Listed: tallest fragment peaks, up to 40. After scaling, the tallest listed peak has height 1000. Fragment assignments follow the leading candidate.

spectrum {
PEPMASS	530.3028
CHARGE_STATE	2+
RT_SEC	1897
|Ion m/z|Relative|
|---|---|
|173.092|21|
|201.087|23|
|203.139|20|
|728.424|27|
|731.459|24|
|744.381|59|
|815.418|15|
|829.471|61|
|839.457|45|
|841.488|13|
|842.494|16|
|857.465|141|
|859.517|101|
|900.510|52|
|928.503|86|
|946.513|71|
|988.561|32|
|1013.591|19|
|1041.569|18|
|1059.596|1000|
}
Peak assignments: a2 at 173.092, b2 at 201.087, y2 at 203.139, y6 at 731.459, b6 at 744.381, a7 at 829.471, b7-H2O at 839.457, y7-NH3 at 842.494, b7 at 857.465, y7 at 859.517, a8 at 900.510, b8 at 928.503, y8 at 988.561, prec at 1059.596
Shortlist: {"AEQMRKIAL": "99%"}
PTMs: none | Elemental formula: C45H82N14O13S | Monoisotopic mass: 1058.5906 Da | Cleavages seen: 6 of 8 | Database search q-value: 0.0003 | Neutral mass: 1058.591 Da | Order not shown by the fragments: M4-K6

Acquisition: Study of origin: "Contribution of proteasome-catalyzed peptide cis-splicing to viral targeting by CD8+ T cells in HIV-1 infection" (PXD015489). Sample organism: Homo sapiens. Experimental condition: strain: C8166; material: T cell line cells; treatment: HIV-1 IIIB infection; extract: HLA class I-bound peptides (W6/32 immunoprecipitation). No protease was used to prepare these peptides. Instrument = Orbitrap Fusion Lumos.